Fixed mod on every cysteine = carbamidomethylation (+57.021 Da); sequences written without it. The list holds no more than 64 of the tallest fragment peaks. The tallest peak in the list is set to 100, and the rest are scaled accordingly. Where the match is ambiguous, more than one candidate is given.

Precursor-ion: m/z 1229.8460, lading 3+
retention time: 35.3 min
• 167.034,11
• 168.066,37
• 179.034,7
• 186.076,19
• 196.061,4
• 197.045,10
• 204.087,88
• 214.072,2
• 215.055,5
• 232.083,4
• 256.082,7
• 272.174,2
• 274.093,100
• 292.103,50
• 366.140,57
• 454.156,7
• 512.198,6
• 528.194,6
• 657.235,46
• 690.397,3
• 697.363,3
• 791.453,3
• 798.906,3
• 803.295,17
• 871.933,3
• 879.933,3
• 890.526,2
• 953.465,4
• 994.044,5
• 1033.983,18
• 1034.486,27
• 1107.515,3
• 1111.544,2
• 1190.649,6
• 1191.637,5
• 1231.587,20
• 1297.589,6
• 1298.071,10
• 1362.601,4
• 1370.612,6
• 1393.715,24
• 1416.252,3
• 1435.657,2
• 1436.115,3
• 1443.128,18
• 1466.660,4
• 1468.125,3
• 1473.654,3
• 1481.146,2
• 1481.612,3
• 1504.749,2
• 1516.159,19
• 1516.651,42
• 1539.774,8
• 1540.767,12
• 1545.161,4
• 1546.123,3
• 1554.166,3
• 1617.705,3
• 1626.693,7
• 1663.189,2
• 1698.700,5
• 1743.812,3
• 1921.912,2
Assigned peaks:
mz,ion
690.397,y6
791.453,y7 +T
890.526,y8 +V
168.066,oxonium HexNAc-2H2O
186.076,oxonium HexNAc-H2O
204.087,oxonium HexNAc
366.140,oxonium HexHexNAc
512.198,oxonium HexHexNAcFuc
528.194,oxonium Hex2HexNAc
697.363,Y1++
798.906,Y2++
871.933,Y2+Fuc++
879.933,Y3++
1190.649,Y0
1393.715,Y1
1539.774,Y1+Fuc
1540.767,Y1+Fuc 13C
Matches:
#1 WNVTSLETLK, glycosylated (about 2497 Da of glycan, composition uncertain)	90%
Measured neutral mass: 3686.516 Da

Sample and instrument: The origin of the sample is Homo sapiens. The study maps the protease cleavage sites that release shed mesothelin (MSLN) from cells, to support an antibody and CAR T cells that bind the juxta-membrane region. Shed MSLN was immunoaffinity-purified from patient ascites, fractionated and trypsin-digested to identify its C-terminal ends by LC-MS. The sample: extract: anti-MSLN affinity-purified shed MSLN, trypsin digest; fraction: fraction 4. Cleaved with trypsin. Run on Orbitrap Fusion.